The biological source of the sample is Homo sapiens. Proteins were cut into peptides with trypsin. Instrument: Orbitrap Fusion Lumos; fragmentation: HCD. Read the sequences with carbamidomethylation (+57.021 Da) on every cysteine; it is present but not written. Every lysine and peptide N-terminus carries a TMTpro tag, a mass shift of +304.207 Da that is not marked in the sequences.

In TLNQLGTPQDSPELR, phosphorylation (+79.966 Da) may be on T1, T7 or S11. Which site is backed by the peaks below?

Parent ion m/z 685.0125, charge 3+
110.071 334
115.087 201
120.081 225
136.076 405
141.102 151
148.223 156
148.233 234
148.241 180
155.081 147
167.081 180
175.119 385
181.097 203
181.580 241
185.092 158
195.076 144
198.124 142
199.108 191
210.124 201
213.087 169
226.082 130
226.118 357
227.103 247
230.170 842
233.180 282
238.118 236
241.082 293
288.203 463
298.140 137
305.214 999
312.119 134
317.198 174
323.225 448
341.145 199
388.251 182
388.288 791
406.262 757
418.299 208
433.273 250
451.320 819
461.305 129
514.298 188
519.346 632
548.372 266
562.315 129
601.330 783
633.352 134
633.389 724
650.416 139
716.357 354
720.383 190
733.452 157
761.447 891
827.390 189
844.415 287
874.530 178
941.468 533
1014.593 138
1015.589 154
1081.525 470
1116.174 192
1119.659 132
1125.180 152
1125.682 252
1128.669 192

The observation of y5 at 601.330, y6 at 716.357 and y8 at 941.468 is consistent with T7 and inconsistent with S11. Ion evidence (b1 at 406.262, b3 at 633.389 and b4 at 761.447) fits T7, not T1. The peptide is TLNQLGT[Phospho]PQDSPELR; the site is T7.

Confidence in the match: near certain, 99%
Annotated peaks: y1 = 175.119; y2 = 288.203; y4 = 514.298; y5 = 601.330; y6 = 716.357; y7 = 844.415; y8 = 941.468; b1 = 406.262; b2 = 519.346; b3 = 633.389; b4 = 761.447; b5 = 874.530; y7-NH3 = 827.390; y10-H3PO4 = 1081.525; b7-H3PO4 = 1014.593; a4 = 733.452; int(PQD) = 341.145; tag ion = 305.214; b7-H3PO4 13C = 1015.589